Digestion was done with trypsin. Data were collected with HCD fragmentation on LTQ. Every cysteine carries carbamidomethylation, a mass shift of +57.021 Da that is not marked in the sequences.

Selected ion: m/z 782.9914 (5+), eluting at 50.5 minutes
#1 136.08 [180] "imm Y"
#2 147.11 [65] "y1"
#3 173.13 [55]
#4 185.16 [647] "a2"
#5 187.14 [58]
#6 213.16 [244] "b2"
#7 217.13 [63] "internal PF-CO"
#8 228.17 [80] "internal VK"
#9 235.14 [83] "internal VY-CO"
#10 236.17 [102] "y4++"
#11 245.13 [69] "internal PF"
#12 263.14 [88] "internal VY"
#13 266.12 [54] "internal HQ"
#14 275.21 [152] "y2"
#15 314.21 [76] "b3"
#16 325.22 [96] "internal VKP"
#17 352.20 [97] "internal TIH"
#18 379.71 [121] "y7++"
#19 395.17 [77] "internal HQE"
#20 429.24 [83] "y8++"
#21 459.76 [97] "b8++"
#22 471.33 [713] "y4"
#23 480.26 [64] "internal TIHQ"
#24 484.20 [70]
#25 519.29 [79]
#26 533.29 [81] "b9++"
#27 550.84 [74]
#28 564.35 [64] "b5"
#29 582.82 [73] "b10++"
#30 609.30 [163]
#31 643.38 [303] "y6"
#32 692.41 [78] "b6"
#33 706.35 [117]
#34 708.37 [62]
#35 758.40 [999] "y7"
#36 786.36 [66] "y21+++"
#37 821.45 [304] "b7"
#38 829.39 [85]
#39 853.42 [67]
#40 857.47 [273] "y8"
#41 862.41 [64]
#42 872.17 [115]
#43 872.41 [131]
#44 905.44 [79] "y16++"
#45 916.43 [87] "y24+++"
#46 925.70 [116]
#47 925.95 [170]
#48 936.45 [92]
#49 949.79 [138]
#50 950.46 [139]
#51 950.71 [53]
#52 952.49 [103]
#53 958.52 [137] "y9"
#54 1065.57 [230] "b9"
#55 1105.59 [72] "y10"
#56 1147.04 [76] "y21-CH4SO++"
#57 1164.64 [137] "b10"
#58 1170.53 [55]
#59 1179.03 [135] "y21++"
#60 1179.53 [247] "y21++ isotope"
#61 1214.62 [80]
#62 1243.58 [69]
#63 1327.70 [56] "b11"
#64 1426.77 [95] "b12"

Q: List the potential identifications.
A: {"IVTIHQEPFVYVKPTM[+15.9949]SDGTCKEEFTVN[+0.9840]GDPVKK": "95%"}

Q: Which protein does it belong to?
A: Glutamate receptor ionotropic, NMDA 1 (Grin1, P35438), residues 400 to 433.

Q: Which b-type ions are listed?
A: b2, b3, b5, b6, b7, b8, b9, b10, b11 and b12.